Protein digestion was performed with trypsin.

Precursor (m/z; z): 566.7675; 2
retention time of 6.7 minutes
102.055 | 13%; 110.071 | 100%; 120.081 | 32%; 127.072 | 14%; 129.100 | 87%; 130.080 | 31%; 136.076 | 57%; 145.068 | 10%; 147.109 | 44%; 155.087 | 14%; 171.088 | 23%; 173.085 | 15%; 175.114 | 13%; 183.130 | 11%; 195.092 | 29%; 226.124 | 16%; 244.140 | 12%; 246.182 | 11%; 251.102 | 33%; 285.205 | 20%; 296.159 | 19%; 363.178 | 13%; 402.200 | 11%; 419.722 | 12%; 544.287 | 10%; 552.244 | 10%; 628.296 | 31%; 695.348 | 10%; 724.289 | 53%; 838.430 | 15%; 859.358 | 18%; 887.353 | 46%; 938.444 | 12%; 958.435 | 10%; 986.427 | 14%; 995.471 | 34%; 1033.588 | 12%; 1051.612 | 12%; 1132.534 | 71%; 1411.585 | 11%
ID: HGLEDGDYVK
ID confidence: confident, 99%
Mods: none | Elemental formula: C49H73N13O18 | Explained intensity: 44% | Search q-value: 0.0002 | Precursor neutral mass: 1131.520 Da | Order not fixed by the main ion series: L3-D5, G6-D7
Annotated peaks: 102.055 [immonium E] | 110.071 [immonium H] | 136.076 [immonium Y] | 246.182 [y2] | 552.244 [b5] | 724.289 [b7] | 859.358 [a8] | 887.353 [b8] | 938.444 [y8] | 958.435 [a9] | 986.427 [b9] | 995.471 [y9] | 1132.534 [p]